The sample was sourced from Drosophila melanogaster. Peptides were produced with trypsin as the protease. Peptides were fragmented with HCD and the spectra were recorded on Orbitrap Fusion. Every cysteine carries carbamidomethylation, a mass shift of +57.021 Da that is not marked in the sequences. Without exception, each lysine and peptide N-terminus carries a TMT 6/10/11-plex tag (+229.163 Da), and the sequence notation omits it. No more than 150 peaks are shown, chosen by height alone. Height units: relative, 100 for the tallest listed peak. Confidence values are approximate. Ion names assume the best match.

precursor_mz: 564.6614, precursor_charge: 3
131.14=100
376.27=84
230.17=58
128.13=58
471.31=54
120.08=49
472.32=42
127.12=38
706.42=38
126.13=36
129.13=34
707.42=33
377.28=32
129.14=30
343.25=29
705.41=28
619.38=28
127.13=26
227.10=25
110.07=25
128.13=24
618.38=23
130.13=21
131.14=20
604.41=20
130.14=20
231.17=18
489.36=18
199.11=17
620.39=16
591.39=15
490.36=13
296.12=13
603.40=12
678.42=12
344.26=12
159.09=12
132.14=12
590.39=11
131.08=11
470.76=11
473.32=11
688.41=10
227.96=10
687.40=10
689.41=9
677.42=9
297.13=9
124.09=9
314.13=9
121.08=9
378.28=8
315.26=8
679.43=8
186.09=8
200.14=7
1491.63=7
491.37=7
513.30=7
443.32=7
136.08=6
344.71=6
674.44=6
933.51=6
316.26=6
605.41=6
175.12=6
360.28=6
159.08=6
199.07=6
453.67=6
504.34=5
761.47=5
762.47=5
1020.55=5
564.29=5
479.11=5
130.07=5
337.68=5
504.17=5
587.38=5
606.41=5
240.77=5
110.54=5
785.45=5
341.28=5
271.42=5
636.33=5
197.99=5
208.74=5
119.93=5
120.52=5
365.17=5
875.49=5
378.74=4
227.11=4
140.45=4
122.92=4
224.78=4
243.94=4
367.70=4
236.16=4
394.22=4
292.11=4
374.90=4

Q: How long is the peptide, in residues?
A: A total of 11 residues.

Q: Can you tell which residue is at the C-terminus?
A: Lysine, symbol K.

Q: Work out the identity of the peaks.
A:
- y1, 376.27
- y2, 489.36
- y3, 603.40
- y4, 674.44
- y5, 761.47
- b1, 343.25
- b2, 471.31
- b3, 618.38
- b4, 705.41
- b4-H2O, 687.40
- b5-NH3, 785.45
- a1, 315.26
- a2, 443.32
- a3, 590.39
- a4, 677.42
- SPE-H2O internal, 296.12
- SPE internal, 314.13
- Imm-F, 120.08
- cleaved tag, 230.17
- reporter ion, 126.13
- reporter ion, 127.12
- reporter ion, 127.13
- reporter ion, 128.13
- reporter ion, 128.13
- reporter ion, 129.13
- reporter ion, 129.14
- reporter ion, 130.13
- reporter ion, 130.14
- reporter ion, 131.14
- reporter ion, 131.14
- Imm-F 13C, 121.08
- reporter ion 13C, 132.14
- cleaved tag 13C, 231.17
- b1 13C, 344.26
- y1 13C, 377.28
- y1 13C2, 378.28

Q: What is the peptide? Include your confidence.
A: LQFSPESANIK
Conf.: 99%

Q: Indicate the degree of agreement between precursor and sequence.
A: theoretical_mz=564.6626; error=-2.1 ppm.

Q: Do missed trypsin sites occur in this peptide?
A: No.